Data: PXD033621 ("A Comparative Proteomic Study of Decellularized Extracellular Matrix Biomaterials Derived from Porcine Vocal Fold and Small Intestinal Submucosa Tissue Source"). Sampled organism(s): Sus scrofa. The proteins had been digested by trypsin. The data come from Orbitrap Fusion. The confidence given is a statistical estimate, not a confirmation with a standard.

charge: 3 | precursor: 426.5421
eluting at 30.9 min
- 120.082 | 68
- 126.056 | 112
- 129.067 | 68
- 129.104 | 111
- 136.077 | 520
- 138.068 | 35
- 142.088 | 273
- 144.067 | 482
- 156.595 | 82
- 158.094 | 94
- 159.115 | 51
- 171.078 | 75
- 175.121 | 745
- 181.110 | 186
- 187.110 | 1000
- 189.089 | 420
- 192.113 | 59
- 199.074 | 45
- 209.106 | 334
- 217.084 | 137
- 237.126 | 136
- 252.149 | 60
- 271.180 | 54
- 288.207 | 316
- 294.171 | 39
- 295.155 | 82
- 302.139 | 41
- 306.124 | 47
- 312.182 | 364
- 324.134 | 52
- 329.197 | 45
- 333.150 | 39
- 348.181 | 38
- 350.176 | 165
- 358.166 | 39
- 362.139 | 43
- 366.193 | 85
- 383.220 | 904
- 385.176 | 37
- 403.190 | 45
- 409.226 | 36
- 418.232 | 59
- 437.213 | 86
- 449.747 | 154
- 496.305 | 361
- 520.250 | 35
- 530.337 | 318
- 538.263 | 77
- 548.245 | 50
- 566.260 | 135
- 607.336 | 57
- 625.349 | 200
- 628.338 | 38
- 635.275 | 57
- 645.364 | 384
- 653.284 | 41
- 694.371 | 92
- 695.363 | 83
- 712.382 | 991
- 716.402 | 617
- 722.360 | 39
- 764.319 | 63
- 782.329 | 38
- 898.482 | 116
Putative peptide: DTYK(cm)SEIAHR
How sure: medium, 75%
Close rivals: n/a
Observed mass: 1276.604 Da
Explained peaks:
175.121,y1
312.182,y2
156.595,y2^2+
383.220,y3
192.113,y3^2+
496.305,y4
625.349,y5
712.382,y6
898.482,y7
449.747,y7^2+
217.084,b2
653.284,b5
782.329,b6
158.094,y1-17
294.171,y2-18
295.155,y2-17
366.193,y3-17
607.336,y5-18
694.371,y6-18
348.181,y6-17^2+
199.074,b2-18
362.139,b3-18
548.245,b4-18
635.275,b5-18
764.319,b6-18
189.089,a2
181.110,internal-AH-28
209.106,internal-AH
350.176,internal-YK(cm)
385.176,internal-K(cm)SE-18
403.190,internal-K(cm)SE
136.077,immonium Y